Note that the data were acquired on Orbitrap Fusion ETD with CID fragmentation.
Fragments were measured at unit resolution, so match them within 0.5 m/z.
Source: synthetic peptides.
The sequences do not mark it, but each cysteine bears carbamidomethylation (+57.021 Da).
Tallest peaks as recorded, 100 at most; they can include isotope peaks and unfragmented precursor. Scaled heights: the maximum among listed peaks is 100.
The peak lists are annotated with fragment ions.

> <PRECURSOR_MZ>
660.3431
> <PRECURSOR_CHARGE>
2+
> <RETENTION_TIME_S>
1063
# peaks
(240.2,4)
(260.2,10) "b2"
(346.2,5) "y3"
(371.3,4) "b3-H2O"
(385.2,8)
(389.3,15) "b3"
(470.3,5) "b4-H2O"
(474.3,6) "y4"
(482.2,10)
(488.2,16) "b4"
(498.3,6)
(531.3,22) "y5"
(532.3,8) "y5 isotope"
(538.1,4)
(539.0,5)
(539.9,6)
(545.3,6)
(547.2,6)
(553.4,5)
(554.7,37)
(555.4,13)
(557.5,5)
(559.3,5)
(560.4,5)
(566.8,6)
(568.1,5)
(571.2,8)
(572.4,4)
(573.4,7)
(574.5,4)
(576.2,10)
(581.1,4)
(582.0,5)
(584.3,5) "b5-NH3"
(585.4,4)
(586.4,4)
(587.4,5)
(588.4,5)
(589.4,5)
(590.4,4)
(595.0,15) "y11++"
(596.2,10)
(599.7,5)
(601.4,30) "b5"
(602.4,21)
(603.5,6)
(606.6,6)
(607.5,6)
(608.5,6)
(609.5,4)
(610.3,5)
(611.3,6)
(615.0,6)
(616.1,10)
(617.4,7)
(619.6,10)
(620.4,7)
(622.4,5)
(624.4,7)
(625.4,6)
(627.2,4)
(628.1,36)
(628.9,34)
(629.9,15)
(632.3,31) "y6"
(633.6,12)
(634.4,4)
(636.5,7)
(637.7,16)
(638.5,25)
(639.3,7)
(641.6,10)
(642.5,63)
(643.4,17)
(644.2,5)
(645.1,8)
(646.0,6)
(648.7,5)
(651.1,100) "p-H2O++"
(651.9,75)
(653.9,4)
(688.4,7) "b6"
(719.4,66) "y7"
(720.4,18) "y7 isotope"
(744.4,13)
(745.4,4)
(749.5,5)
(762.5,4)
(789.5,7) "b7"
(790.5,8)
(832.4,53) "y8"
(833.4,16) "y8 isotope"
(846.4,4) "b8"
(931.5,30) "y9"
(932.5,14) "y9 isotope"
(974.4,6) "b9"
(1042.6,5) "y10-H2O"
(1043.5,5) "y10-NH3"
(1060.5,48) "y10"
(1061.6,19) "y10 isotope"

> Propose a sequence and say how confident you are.
MKEVLSTGQGNR (almost certain)

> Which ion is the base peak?
m/z 651.1 is labelled p-H2O++, which refers to the whole peptide after loss of water.